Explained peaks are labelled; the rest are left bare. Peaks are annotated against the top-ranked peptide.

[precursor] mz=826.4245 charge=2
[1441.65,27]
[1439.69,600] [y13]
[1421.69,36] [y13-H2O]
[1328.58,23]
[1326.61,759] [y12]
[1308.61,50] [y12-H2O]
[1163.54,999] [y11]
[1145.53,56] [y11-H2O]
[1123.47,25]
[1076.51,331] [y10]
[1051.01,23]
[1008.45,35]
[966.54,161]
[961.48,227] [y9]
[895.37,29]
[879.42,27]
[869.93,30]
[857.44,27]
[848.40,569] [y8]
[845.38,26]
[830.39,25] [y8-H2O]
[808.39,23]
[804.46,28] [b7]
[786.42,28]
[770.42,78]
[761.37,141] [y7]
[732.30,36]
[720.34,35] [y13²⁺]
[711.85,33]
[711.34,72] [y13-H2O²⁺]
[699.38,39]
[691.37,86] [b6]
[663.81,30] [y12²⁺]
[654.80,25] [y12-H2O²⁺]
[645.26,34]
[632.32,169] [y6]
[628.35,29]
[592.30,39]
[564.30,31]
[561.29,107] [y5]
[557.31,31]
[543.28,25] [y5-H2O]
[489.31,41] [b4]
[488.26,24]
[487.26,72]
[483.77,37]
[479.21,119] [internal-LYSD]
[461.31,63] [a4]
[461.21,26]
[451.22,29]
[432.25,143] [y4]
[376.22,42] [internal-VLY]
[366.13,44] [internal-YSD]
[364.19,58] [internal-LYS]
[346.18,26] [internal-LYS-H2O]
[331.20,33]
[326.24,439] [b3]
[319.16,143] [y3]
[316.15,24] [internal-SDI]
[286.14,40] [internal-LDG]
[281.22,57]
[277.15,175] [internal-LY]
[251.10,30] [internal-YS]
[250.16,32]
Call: LVLYSDISEAELDGK
Conf.: 0.99
Intensity explained: 83% | Backbone bonds with an ion: 11 of 14 | Protein: Response regulator FrzZ (frzZ, Q1D4V4) | Residues: 77-91 | Neutral mass: 1650.834 Da

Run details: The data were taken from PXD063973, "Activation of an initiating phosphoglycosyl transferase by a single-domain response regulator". The biological source of the sample is Myxococcus xanthus DK 1622. The sample: strain: DK1622 background; material: cells. For digestion, trypsin was used. Spectra from Orbitrap Exploris 480, fragmentation method HCD.